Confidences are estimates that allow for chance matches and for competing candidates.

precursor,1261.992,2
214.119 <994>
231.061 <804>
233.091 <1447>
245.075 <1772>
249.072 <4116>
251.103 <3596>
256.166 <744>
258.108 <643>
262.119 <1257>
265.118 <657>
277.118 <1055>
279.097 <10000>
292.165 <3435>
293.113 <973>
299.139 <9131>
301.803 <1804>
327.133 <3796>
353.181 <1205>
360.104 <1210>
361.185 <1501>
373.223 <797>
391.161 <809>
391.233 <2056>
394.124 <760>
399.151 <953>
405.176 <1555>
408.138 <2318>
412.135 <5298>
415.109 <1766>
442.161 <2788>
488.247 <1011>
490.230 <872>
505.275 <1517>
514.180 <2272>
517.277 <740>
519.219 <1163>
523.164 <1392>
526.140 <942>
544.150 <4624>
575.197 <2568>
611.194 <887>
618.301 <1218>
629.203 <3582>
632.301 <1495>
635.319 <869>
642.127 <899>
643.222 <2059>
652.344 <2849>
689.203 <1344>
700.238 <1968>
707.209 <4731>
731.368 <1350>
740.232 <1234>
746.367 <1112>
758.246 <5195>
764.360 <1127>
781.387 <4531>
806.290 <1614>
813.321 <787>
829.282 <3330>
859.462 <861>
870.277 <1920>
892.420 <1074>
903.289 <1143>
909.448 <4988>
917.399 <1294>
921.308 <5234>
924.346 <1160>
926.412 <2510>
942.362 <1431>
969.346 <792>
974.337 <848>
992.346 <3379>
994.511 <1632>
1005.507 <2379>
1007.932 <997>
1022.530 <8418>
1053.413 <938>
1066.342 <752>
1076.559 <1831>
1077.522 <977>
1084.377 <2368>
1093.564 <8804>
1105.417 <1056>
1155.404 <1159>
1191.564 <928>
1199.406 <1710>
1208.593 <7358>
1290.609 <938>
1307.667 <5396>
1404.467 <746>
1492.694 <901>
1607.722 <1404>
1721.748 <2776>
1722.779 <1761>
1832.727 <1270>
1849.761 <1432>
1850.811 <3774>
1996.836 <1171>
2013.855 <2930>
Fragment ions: 231.061 -> y2-H2O; 249.072 -> y2; 292.165 -> b2; 360.104 -> int DDE; 361.185 -> int VNF; 373.223 -> b3-H2O; 391.161 -> int NFE; 391.233 -> b3; 394.124 -> y3-H2O; 405.176 -> int FEQ; 408.138 -> int DEY; 412.135 -> y3; 442.161 -> int YYD; 488.247 -> b4-NH3; 490.230 -> int VNFE; 505.275 -> b4; 519.219 -> int NFEQ; 523.164 -> int DDEY; 575.197 -> y4; 635.319 -> b5-NH3; 652.344 -> b5; 764.360 -> b6-NH3; 781.387 -> b6; 892.420 -> b7-NH3; 909.448 -> b7; 1005.507 -> b8-NH3; 1022.530 -> b8; 1093.564 -> b9; 1191.564 -> b10-NH3; 1208.593 -> b10; 1307.667 -> b11; 1721.748 -> b15-H3PO4; 1850.811 -> b16-H3PO4; 2013.855 -> b17-H3PO4
Call: YKVNFEQLADVS(+79.97)DDDEYYDD, probability 85%
Mods: phosphorylation on S12 | Share of listed intensity explained: 43% | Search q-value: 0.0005 | Protein match: eRF1/Pelota-like N-terminal domain-containing protein (SMACR_08845, A0A8S8ZVL2)

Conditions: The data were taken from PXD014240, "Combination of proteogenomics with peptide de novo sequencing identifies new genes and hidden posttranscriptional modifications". Sampled organism(s): Sordaria macrospora. The sample: strain: R19027 (wild type); genotype: wild type; genome: PRJNA391581; material: mycelium; time: 7 days; medium: BMM liquid medium; method: trypsin digestion, pH 8. Digestion: trypsin.